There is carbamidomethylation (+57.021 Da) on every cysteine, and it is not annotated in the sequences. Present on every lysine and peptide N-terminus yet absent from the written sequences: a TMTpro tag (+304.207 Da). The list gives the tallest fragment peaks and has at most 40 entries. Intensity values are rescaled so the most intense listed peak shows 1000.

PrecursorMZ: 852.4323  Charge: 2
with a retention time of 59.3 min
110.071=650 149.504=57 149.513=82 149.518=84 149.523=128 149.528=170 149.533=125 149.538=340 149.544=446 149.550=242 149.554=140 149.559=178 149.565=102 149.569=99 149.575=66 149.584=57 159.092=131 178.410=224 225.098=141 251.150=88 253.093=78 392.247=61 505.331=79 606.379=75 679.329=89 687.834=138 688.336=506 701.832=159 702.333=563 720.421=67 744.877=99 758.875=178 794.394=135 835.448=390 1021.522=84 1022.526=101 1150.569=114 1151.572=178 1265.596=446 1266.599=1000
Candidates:
1) SLTNDWEDHLAV | 99%
PTMs: only the fixed ones; Formula: C69[13C]7H115N17[15N]2O25; Calculated monoisotopic mass: 1702.8487 Da; Precursor mass error: +0.8 ppm; Share of listed intensity explained: 29%; Bonds covered: 9 of 11; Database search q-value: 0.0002; Measured neutral mass: 1702.850 Da; Peptide ends: one end was not made by the enzyme; Residues whose order the peaks leave open: L10-V12
Interpreted peaks:
  392.247 b1
  505.331 b2
  606.379 b3
  720.421 b4
  835.448 b5
  1021.522 b6
  1150.569 b7
  1265.596 b8
  701.832 b9++
  110.071 immonium H
  159.092 immonium W
  1022.526 b6 isotope

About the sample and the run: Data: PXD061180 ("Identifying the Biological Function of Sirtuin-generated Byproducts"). The sample comes from Homo sapiens. Sample details: strain: HCT116; material: cell lysate; extract: soluble fraction after 48-58 °C heat gradient; multiplexed treatments: water control, O-acetyl-ADP-ribose, ADP-ribose, nicotinamide, NAD, AMP (1 mM each). The protein sample was treated with trypsin for digestion. Instrument: Orbitrap Fusion Lumos; fragmentation: HCD.